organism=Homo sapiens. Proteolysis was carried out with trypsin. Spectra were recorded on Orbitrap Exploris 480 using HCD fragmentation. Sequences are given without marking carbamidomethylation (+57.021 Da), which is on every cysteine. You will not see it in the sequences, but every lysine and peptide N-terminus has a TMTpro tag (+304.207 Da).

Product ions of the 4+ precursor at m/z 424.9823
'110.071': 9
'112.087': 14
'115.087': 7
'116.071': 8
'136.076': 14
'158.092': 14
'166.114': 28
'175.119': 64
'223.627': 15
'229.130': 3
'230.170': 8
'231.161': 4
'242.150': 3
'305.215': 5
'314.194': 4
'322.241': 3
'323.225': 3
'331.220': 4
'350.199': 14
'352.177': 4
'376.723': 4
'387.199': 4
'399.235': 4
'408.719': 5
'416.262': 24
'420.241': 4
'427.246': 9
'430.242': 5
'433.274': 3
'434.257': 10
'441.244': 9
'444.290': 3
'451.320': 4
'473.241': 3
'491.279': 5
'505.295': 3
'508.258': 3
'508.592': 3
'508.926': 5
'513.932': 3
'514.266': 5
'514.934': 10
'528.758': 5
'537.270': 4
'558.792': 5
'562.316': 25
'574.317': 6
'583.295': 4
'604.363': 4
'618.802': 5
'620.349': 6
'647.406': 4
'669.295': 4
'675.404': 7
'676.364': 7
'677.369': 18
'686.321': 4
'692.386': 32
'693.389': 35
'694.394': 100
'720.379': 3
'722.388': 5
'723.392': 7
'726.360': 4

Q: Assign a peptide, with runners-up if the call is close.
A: RYQEIQEDRR (firm, 99%)

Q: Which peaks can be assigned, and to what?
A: 175.119: y1, 166.114: y2(2+), 223.627: y3(2+), 136.076: imm(Y), 158.092: y1-NH3, 112.087: imm(R-NH3), 441.244: b4(2+), 618.802: y9(2+), 305.215: tag ion, 528.758: y8-NH3(2+), 408.719: y6(2+), 314.194: y2-NH3, 331.220: y2, 352.177: y5(2+), 537.270: y8(2+), 686.321: y5-NH3, 376.723: b3(2+), 231.161: b1(2+), 473.241: y7(2+)

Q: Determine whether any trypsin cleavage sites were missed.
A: Total missed: 2 (after R1 and R9).

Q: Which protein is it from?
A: Coiled-coil domain-containing protein 9B (CCDC9B, Q6ZUT6), residues 83 to 92.